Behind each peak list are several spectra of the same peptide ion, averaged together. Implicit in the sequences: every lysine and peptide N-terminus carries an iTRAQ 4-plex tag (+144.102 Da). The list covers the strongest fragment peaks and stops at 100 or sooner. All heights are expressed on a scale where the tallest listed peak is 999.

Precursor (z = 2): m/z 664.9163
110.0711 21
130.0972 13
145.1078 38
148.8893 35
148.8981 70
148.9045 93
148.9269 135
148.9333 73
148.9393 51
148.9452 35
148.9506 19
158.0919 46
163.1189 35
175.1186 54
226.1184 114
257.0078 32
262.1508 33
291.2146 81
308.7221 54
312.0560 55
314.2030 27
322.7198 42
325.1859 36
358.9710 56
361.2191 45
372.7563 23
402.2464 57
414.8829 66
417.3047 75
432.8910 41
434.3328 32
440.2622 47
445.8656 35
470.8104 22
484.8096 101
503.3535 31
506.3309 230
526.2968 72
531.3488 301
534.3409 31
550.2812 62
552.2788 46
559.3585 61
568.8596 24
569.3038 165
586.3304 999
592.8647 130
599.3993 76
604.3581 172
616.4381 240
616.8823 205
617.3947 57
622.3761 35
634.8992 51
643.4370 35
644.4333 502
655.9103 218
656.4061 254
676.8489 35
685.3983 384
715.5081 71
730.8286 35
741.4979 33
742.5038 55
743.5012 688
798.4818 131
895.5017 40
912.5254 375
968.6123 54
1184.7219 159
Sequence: KNIVPQVSR - 99%
Modified residues: only the fixed ones
Monoisotopic mass: 1327.8180 Da
Matched intensity: 64%
Bond coverage: 7 of 8
Stretches of unproven order: P5-Q6
Fragment assignments: 586.3304 is y5, 743.5012 is b4, 644.4333 is b3, 685.3983 is y6, 912.5254 is y8, 531.3488 is b2, 656.4061 is p-NH3(2+), 616.4381 is a3, 655.9103 is p-H2O(2+), 569.3038 is y5-NH3, 798.4818 is y7, 226.1184 is internal PQ, 484.8096 is b6(2+), 417.3047 is b1, 715.5081 is a4, 175.1186 is y1, 968.6123 is b6, 158.0919 is y1-NH3, 361.2191 is y3, 895.5017 is y8-NH3, 145.1078 is intact tag, 325.1859 is internal VPQ, 262.1508 is y2, 534.3409 is b7(2+), 503.3535 is a2, 568.8596 is b8-H2O(2+)

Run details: Sample origin: Plasmodium falciparum. Fragmentation was carried out by HCD.